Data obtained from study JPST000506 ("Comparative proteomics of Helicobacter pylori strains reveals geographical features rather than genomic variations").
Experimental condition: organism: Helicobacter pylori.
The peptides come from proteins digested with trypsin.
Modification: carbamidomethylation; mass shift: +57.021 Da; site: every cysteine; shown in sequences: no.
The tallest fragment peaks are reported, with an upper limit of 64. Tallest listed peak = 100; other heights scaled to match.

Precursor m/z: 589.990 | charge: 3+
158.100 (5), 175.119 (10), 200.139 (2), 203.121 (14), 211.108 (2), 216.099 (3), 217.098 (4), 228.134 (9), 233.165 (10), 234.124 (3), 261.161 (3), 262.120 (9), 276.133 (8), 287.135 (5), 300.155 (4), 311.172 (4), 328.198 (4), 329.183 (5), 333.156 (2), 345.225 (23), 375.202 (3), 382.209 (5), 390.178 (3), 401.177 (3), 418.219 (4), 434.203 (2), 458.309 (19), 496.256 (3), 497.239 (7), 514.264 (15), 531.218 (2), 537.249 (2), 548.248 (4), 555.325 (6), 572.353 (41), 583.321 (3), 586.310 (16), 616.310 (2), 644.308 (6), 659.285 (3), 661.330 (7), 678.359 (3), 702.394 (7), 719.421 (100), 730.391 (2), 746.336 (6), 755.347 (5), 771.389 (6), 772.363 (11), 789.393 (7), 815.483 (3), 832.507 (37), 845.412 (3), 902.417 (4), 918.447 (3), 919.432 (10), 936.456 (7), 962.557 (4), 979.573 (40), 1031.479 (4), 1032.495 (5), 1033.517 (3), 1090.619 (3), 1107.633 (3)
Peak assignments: y(1) +R at 175.119, y(3) +GL at 345.225, y(4) +L at 458.309, y(5) +N at 572.353, y(6) +F at 719.421, y(7) +L at 832.507, y(8) +F at 979.573, y(9) +Q at 1107.633, b(2) +IN at 228.134, b(3) +T at 329.183, b(5) +AN at 514.264, b(6) +F at 661.330, b(7) +Q at 789.393, b(8) +F at 936.456, y(3)-NH3 at 328.198, y(5)-NH3 at 555.325, y(6)-NH3 at 702.394, y(7)-NH3 at 815.483, b(2)-NH3 at 211.108, b(3)-H2O at 311.172, b(4)-H2O at 382.209, b(5)-H2O at 496.256, b(5)-NH3 at 497.239, b(6)-NH3 at 644.308, b(7)-NH3 at 772.363, b(8)-H2O at 918.447, b(8)-NH3 at 919.432, a(2) at 200.139, int(NT) at 216.099, int(FL-CO) at 233.165, int(NF-CO) at 234.124, int(FL) at 261.161, int(NF) at 262.120, int(FQ) at 276.133, int(NTA) at 287.135, int(ANF) at 333.156, int(LFN) at 375.202, int(NFQ) at 390.178, int(NTAN) at 401.177, int(TANF) at 434.203, int(NFQF) at 537.249
Hits:
  INTANFQFLFNLGLR, 0.99
Theoretical neutral mass: 1766.9468 Da
Share of listed intensity explained: 81%
Bond coverage: 11 of 14
Neutral mass: 1766.948 Da